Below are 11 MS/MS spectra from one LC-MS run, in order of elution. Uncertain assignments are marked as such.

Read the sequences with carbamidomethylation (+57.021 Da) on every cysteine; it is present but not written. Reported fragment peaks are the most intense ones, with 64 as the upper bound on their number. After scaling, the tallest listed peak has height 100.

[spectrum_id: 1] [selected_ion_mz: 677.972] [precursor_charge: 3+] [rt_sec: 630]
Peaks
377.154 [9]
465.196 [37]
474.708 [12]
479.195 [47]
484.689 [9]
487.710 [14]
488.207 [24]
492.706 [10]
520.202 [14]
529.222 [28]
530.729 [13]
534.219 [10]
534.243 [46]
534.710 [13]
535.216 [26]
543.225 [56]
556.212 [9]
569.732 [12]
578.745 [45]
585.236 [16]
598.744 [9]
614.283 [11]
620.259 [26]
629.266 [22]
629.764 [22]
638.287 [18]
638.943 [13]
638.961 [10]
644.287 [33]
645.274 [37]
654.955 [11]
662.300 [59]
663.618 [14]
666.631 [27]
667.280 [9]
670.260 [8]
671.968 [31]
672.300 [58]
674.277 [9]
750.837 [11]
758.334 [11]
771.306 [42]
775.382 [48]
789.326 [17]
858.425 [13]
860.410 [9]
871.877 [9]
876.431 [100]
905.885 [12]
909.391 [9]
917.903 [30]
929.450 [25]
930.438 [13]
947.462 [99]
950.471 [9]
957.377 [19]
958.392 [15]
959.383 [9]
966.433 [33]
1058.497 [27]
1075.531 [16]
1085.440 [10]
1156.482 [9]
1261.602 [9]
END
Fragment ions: 377.154 b7-H2O++ | 479.195 b8++ | 520.202 b5+ | 534.219 b9-H2O++ | 534.243 y5+ | 534.710 b9-NH3++ | 543.225 b9++ | 569.732 b10-H2O++ | 578.745 b10++ | 620.259 b11-H2O++ | 629.266 b11++ | 629.764 b11++ isotope | 644.287 y6-H2O+ | 645.274 y6-NH3+ | 662.300 y6+ | 671.968 parent-H2O+++ | 672.300 parent-NH3+++ | 771.306 b7+ | 775.382 y7+ | 858.425 y8-H2O+ | 876.431 y8+ | 905.885 b16-H2O++ | 917.903 y16-NH3++ | 929.450 y9-H2O+ | 930.438 y9-NH3+ | 947.462 y9+ | 957.377 b8+ | 966.433 y17-NH3++ | 1058.497 y10-NH3+ | 1075.531 y10+ | 1085.440 b9+ | 1156.482 b10+ | 1261.602 y11+
Candidate: T(-h2o)PSDHHNWQATLQNESGK (0.15) / TPS(-h2o)DHHNWQATLQNESGK (0.10) / TPSD(-h2o)HHNWQATLQNESGK (0.10) / another sequence or form (0.65)
Too few site-determining ions to place the modification firmly.
Observed mass: 2030.894 Da

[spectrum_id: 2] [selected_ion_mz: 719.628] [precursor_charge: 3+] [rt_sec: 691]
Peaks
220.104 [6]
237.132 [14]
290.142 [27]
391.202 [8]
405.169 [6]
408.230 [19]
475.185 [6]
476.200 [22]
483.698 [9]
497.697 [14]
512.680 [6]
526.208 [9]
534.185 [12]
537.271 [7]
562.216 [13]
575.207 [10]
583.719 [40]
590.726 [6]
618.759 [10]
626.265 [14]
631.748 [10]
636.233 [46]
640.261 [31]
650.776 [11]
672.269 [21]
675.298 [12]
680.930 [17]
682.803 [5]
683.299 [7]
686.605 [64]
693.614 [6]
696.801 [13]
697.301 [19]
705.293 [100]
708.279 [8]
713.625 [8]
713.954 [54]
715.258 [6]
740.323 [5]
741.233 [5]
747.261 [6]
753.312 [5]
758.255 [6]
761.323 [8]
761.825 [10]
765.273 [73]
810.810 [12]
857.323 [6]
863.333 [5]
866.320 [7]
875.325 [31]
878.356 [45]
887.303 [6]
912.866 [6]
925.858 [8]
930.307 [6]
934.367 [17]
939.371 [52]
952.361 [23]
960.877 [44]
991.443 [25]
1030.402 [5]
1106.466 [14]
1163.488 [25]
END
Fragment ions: 237.132 b2+ | 290.142 y2+ | 391.202 b3-NH3+ | 405.169 y3+ | 408.230 b3+ | 476.200 y4+ | 497.697 b7++ | 526.208 b8++ | 537.271 b4+ | 575.207 b9-NH3++ | 583.719 b9++ | 631.748 b10-NH3++ | 636.233 y5+ | 640.261 b10++ | 650.776 y11++ | 686.605 y16+++ | 696.801 b11++ | 697.301 b5+ | 713.625 parent-H2O+++ | 713.954 parent-NH3+++ | 747.261 y6-H2O+ | 761.323 b12++ | 761.825 b12++ isotope | 765.273 y6+ | 810.810 y13++ | 857.323 b6+ | 866.320 y14-H2O++ | 875.325 y14++ | 878.356 y7+ | 925.858 b15-NH3++ | 934.367 b15++ | 952.361 y15-NH3++ | 960.877 y15++ | 991.443 y8+ | 1106.466 y9+ | 1163.488 y10+
Candidate: VHK(carb)ECCHGDLLECADDR (0.90)
Modified residues: carbamylation on K3
Intensity explained: 68%
Observed mass: 2155.862 Da

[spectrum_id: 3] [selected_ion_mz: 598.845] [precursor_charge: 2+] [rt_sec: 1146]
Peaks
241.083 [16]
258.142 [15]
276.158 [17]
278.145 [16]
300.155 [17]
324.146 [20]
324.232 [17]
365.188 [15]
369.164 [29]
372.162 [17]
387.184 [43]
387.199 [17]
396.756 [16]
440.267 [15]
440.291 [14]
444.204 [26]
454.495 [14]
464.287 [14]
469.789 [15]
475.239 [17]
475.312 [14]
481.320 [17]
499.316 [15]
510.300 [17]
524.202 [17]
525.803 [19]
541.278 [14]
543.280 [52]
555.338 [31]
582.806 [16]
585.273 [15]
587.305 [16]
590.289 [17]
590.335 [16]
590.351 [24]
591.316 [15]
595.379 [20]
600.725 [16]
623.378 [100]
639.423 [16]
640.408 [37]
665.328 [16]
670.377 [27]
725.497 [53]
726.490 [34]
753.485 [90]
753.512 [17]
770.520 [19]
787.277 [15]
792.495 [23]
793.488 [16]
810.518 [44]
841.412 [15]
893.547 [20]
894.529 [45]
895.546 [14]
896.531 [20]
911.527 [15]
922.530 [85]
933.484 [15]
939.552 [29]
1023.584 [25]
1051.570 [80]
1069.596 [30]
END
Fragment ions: nothing assigned
Candidate: unknown
Observed mass: 1195.675 Da

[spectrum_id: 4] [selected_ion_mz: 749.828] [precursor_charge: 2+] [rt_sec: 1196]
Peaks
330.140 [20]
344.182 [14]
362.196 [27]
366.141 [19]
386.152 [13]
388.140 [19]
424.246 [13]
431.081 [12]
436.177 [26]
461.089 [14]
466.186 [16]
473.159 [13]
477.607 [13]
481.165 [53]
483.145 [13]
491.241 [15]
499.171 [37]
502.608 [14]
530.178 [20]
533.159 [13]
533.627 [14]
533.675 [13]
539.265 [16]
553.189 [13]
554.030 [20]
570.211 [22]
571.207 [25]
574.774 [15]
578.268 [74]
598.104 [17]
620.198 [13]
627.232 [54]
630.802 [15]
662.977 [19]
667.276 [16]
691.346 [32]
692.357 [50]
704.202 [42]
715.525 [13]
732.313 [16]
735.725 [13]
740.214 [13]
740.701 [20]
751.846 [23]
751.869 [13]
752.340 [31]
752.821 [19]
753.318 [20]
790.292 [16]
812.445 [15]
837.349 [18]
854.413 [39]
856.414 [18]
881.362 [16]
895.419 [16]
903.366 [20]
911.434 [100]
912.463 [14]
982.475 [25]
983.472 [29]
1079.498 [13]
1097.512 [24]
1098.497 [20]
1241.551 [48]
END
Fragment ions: 344.182 y3-H2O+ | 362.196 y3+ | 388.140 int. QGSD | 491.241 y4+ | 499.171 b5-H2O+ | 570.211 b6-H2O+ | 578.268 y5+ | 627.232 b7-H2O+ | 691.346 y6+ | 790.292 b8-H2O+ | 854.413 y7+ | 903.366 b9-H2O+ | 911.434 y8+ | 982.475 y9+ | 983.472 y9+ isotope | 1079.498 y10-H2O+ | 1097.512 y10+ | 1241.551 y12+
Candidate: EQGSDAGYLSESQK (0.99)
Modified residues: none
Intensity explained: 41%
Observed mass: 1497.641 Da
Peptide ends: one end was not made by the enzyme

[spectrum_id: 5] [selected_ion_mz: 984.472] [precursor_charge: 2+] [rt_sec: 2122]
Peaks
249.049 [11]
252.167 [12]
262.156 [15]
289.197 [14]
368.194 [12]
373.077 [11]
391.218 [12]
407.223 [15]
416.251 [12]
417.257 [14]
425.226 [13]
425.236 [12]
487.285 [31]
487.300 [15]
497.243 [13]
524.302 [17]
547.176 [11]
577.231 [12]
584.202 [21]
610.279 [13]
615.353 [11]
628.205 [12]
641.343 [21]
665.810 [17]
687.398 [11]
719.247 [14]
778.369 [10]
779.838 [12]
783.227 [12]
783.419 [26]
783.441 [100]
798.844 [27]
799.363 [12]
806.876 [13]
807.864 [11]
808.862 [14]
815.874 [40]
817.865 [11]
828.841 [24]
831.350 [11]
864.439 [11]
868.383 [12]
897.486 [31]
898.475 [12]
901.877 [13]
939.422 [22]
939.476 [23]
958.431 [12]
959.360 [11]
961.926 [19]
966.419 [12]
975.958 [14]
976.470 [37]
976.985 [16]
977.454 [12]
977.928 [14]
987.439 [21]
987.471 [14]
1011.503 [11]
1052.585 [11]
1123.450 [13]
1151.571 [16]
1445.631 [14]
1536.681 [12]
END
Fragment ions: 407.223 b4-H2O+ | 416.251 y3+ | 425.236 b4+ | 487.300 y4+ | 524.302 b5+ | 615.353 y5+ | 783.441 y7+ | 799.363 b7+ | 806.876 y15-H2O++ | 815.874 y15++ | 868.383 b8-H2O+ | 897.486 y8+ | 939.422 b9-H2O+ | 975.958 parent-NH3++ | 1151.571 y11-H2O+
Candidate: (pyro)-EILSVDCSANNPAQAQLR (0.35) / another sequence or form (0.65)
Observed mass: 1966.929 Da

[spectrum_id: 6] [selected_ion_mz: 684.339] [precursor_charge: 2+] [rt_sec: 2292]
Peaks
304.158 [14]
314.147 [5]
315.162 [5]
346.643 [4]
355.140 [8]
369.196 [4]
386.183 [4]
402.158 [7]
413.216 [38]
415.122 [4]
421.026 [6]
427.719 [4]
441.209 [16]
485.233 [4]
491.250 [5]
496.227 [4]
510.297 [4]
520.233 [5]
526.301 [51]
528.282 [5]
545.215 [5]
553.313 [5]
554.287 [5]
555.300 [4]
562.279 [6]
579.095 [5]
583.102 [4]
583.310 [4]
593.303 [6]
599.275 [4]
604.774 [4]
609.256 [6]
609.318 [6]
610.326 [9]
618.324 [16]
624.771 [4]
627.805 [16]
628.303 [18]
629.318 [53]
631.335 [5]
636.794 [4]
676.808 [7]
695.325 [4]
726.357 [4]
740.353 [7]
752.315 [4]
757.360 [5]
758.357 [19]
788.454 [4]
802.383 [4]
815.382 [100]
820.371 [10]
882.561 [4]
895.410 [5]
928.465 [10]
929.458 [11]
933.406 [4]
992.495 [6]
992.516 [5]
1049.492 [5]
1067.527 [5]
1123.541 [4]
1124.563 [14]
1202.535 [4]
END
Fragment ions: nothing assigned
Candidate: no peptide assigned
Observed mass: 1366.663 Da

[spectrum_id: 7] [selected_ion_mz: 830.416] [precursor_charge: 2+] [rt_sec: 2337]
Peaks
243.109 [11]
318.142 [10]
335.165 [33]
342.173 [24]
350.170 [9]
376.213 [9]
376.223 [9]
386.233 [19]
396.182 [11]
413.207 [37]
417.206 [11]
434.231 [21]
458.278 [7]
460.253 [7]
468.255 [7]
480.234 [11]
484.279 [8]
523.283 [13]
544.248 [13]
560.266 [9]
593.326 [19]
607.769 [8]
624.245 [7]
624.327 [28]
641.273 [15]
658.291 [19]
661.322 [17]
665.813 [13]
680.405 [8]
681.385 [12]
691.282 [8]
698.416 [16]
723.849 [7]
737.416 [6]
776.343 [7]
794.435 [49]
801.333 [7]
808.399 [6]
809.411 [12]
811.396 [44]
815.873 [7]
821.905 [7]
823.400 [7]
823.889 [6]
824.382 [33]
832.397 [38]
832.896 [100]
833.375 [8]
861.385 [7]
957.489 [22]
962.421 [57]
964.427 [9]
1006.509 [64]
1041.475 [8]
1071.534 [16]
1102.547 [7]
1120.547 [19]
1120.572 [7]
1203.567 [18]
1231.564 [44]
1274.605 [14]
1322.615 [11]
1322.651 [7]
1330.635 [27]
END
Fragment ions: 386.233 b3+ | 434.231 b7-NH3++ | 661.322 y6+ | 680.405 b6-H2O+ | 681.385 b6-NH3+ | 698.416 b6+ | 776.343 y7+ | 821.905 parent-NH3++ | 962.421 y8+ | 1203.567 y10+ | 1274.605 y11+
Candidate: TIK(carb)AQIWDTAGQER (0.40) / another sequence or form (0.60)
Observed mass: 1658.817 Da

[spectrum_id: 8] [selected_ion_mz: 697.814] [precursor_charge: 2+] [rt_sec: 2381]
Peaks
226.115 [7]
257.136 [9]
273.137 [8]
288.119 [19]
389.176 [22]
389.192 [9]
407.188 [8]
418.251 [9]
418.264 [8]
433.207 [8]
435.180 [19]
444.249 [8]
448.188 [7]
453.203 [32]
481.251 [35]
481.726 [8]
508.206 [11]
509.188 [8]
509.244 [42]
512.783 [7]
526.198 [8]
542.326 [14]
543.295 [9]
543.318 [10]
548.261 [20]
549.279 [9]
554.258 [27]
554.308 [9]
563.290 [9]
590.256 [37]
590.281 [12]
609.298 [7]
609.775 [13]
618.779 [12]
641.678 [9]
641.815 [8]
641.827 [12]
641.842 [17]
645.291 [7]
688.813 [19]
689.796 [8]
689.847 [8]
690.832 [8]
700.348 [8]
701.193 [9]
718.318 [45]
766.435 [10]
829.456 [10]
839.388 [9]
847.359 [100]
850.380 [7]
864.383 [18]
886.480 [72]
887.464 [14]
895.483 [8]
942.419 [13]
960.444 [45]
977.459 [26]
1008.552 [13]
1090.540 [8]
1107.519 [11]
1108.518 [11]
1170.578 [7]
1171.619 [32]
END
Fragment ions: 407.188 a4+ | 435.180 b4+ | 453.203 y3+ | 548.261 b5+ | 554.258 y8++ | 590.256 y4+ | 609.775 y9-H2O++ | 618.779 y9++ | 645.291 y10-H2O++ | 688.813 parent-H2O++ | 718.318 y5+ | 847.359 y6+ | 942.419 b8+ | 960.444 y7+
Candidate: SAEFLEQHYDR (0.99)
Modified residues: none
Intensity explained: 38%
Observed mass: 1393.613 Da
Peptide ends: one end was not made by the enzyme

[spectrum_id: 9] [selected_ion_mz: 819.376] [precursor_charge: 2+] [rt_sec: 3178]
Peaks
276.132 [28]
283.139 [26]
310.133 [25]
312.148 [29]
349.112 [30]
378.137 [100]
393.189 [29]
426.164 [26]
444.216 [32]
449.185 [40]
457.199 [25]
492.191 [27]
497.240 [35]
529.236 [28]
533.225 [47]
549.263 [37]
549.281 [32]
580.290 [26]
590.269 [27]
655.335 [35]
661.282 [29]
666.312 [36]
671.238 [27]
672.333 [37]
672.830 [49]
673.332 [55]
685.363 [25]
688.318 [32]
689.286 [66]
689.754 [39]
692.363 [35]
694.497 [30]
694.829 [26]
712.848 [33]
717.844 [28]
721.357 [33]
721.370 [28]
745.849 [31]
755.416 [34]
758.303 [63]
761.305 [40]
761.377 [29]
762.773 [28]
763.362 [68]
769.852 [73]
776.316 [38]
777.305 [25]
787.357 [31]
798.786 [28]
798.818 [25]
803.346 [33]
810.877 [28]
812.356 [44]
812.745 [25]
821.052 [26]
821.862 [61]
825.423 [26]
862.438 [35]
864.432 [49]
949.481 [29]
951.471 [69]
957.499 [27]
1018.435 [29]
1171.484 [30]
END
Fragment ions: 378.137 b3+ | 549.281 y4+ | 672.333 y12-H3PO4++ | 672.830 y12-H3PO4++ isotope | 673.332 y12-H3PO4++ 2nd isotope | 689.286 b6+ | 758.303 b7-H2O+ | 763.362 y6+ | 769.852 y13++ | 776.316 b7+ | 810.877 parent-NH3++ | 862.438 y7+ | 949.481 y8+
Candidate: VPT(ph)PDVSVVDLTCR (0.85) / another sequence or form (0.15)
Modified residues: phosphorylation on T3
Intensity explained: 29%
Observed mass: 1636.737 Da

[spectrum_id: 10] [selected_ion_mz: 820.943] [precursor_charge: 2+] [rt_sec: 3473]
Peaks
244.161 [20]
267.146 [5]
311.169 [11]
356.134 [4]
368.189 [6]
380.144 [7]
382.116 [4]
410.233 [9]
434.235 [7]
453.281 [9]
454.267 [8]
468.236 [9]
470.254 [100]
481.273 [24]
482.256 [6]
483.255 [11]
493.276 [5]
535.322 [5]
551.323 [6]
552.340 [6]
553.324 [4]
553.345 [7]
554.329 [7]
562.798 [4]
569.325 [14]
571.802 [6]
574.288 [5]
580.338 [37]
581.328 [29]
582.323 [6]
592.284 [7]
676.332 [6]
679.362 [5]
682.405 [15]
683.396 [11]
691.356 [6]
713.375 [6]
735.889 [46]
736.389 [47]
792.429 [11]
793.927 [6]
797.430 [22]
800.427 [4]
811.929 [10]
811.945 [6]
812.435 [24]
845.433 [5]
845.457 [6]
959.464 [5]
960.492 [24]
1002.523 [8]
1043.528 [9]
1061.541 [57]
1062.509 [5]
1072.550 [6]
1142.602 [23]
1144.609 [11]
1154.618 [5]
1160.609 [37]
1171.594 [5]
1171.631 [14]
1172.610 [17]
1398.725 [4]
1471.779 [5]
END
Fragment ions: 244.161 y2+ | 267.146 b3-H2O+ | 311.169 int. INT(-h2o) | 368.189 b4+ | 380.144 int. TYD | 410.233 int. NT(-h2o)LV | 453.281 a5+ | 470.254 y4+ | 481.273 b5+ | 569.325 y5+ | 571.802 y10-H2O++ | 580.338 b6+ | 682.405 y6+ | 735.889 y13++ | 736.389 y13++ isotope | 792.429 y14++ | 797.430 y7+ | 811.945 parent-H2O++ | 812.435 parent-NH3++ | 959.464 b9+ | 960.492 y8+ | 1043.528 y9-H2O+ | 1061.541 y9+ | 1072.550 b10+ | 1142.602 y10-H2O+ | 1160.609 y10+ | 1171.631 b11+
Candidate: GINT(-h2o)LVTYDLVPEPK (0.80) / another sequence or form (0.20)
Observed mass: 1639.871 Da

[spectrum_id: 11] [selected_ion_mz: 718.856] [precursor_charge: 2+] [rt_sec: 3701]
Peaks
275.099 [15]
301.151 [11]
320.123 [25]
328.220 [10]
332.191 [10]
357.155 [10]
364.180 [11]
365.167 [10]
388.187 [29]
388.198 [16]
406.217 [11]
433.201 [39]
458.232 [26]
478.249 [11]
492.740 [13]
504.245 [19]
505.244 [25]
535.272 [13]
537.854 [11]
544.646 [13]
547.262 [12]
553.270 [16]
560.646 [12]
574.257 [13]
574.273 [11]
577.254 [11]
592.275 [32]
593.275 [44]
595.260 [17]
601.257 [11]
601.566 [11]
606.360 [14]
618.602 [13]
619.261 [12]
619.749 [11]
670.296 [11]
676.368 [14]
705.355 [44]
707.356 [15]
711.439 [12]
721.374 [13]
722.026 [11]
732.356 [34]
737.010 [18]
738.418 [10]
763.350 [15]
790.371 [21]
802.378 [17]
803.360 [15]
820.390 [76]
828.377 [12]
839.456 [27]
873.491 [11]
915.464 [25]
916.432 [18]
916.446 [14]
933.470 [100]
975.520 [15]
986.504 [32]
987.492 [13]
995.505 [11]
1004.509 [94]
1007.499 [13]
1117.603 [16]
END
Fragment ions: 320.123 b3+ | 433.201 b4+ | 458.232 y9-H2O++ | 478.249 y4+ | 504.245 b5+ | 535.272 y5+ | 574.273 y6-H2O+ | 592.275 y6+ | 705.355 y7+ | 732.356 b7+ | 802.378 y8-H2O+ | 803.360 y8-NH3+ | 820.390 y8+ | 915.464 y9-H2O+ | 916.446 y9-NH3+ | 933.470 y9+ | 986.504 y10-H2O+ | 987.492 y10-NH3+ | 1004.509 y10+ | 1117.603 y11+
Candidate: GDFIALDLGGS(-h2o)SFR (0.35) / GDFIALDLGGSS(-h2o)FR (0.35) / another sequence or form (0.30)
Too few site-determining ions to place the modification firmly.
Observed mass: 1435.697 Da

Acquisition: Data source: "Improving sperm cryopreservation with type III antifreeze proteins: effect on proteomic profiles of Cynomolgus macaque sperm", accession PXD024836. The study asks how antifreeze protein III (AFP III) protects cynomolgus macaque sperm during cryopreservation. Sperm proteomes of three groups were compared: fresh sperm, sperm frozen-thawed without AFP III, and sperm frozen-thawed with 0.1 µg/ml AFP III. Protein digestion was performed with trypsin. Instrument of acquisition: timsTOF Pro.